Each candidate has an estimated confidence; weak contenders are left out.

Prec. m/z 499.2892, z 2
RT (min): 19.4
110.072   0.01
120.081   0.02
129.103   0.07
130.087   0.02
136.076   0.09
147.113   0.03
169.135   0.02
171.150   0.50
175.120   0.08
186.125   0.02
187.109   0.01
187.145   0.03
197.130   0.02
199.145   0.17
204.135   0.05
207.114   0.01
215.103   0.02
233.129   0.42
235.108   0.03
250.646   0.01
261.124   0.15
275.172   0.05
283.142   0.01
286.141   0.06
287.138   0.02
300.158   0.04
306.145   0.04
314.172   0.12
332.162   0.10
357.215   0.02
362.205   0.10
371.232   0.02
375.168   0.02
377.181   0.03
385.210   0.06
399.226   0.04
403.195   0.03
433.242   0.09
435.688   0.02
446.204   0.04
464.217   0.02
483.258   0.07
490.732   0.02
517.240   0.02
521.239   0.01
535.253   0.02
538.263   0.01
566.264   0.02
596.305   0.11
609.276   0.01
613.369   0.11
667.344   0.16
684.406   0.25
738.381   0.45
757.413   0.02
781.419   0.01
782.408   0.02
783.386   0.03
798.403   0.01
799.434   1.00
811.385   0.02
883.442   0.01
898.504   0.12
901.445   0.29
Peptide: VVDALPVER
Chance of being right: 99%
Formula: C44H76N12O14
Monoisotopic mass: 996.5604 Da
Mass error: +3.5 ppm
Explained intensity: 50%
Organism: Nitratidesulfovibrio vulgaris
Neutral mass: 996.564 Da
Stretches of unproven order: P6-E8
Annotation:
110.072   0.01 "none"
120.081   0.02 "none"
129.103   0.07 "none"
130.087   0.02 "none"
136.076   0.09 "none"
147.113   0.03 "none"
169.135   0.02 "int(PV-CO)"
171.150   0.50 "a2+"
175.120   0.08 "y1+"
186.125   0.02 "none"
187.109   0.01 "int(VD-CO)"
187.145   0.03 "none"
197.130   0.02 "int(PV)"
199.145   0.17 "b2+"
204.135   0.05 "none"
207.114   0.01 "none"
215.103   0.02 "int(VD)"
233.129   0.42 "none"
235.108   0.03 "none"
250.646   0.01 "y4++"
261.124   0.15 "none"
275.172   0.05 "none"
283.142   0.01 "none"
286.141   0.06 "int(VDA)"
287.138   0.02 "y2-NH3+"
300.158   0.04 "int(DAL)"
306.145   0.04 "none"
314.172   0.12 "b3+"
332.162   0.10 "none"
357.215   0.02 "a4+"
362.205   0.10 "none"
371.232   0.02 "none"
375.168   0.02 "none"
377.181   0.03 "none"
385.210   0.06 "b4+"
399.226   0.04 "int(VDAL)"
403.195   0.03 "none"
433.242   0.09 "none"
435.688   0.02 "none"
446.204   0.04 "none"
464.217   0.02 "none"
483.258   0.07 "y4-NH3+"
490.732   0.02 "none"
517.240   0.02 "none"
521.239   0.01 "none"
535.253   0.02 "none"
538.263   0.01 "none"
566.264   0.02 "none"
596.305   0.11 "none"
609.276   0.01 "none"
613.369   0.11 "y5+"
667.344   0.16 "none"
684.406   0.25 "y6+"
738.381   0.45 "none"
757.413   0.02 "none"
781.419   0.01 "y7-H2O+"
782.408   0.02 "y7-NH3+"
783.386   0.03 "none"
798.403   0.01 "none"
799.434   1.00 "y7+"
811.385   0.02 "none"
883.442   0.01 "none"
898.504   0.12 "y8+"
901.445   0.29 "none"

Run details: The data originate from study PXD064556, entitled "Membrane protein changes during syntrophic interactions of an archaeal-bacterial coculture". Species in the dataset: Nitratidesulfovibrio vulgaris str. Hildenborough and Methanococcus maripaludis S2. The sample: material: whole cells; medium: CCMA medium, anaerobic, 37 °C; time: stationary phase. Digestion of the proteins employed trypsin. For these measurements the instrument was Orbitrap Exploris 480 and fragmentation was done by HCD.